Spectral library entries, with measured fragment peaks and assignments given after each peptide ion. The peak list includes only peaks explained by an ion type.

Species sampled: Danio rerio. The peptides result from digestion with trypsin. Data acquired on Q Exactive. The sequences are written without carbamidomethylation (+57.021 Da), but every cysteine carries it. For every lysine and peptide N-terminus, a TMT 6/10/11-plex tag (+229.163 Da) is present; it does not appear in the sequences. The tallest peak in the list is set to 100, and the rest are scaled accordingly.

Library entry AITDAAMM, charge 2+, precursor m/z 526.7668
104.053	41	imm. M
150.059	16	y1+
230.170	57	cleaved tag
273.212	4	a1+
301.207	21	b1+
386.294	3	a2+
414.293	11	b2+
515.341	7	b3+
630.366	100	b4+
701.404	35	b5+
744.447	3	a6+
772.442	12	b6+
Certainty: almost certain